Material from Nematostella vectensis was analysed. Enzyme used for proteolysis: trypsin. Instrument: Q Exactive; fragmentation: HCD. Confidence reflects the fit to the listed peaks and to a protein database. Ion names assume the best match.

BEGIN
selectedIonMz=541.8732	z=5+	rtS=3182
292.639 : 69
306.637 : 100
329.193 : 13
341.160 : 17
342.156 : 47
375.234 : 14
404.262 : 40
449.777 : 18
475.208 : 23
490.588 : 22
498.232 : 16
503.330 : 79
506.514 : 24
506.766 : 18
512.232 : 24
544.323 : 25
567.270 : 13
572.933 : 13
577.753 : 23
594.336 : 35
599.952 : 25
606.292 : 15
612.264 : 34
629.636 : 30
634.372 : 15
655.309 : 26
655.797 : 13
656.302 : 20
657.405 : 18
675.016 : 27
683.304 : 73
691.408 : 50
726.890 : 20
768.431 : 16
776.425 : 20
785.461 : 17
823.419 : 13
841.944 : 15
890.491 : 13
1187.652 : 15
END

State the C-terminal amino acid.
K, that is, lysine.

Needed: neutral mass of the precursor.
Computed: 2704.330 Da. Method: (m/z − 1.00728) × 5.

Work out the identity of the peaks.
ion	m/z
b5++	306.637
y4	503.330
b6	683.304
b6++	342.156
y3	404.262
y11++	594.336
b5	612.264
b18+++	629.636
y19+++	675.016
a6	655.309
b9++	512.232
b4	475.208
b10++	577.753
y14++	726.890
b12++ M+1	656.302
y15++	776.425
int. PGW	341.160
y16++	841.944
y11	1187.652
y5	634.372
b16+++	572.933
y8	890.491
b12++	655.797

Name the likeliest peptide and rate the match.
RC(cam)GTHAPGWMVGAHPTVAQGMVTRK
Match confidence: near certain
Other candidates: none close

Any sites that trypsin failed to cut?
The missed-cleavage count is 2, with no cut after R1 and R24.

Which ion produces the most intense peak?
m/z 306.637 is labelled b5++, which refers to the first 5 residues (RCGTH), charge 2+.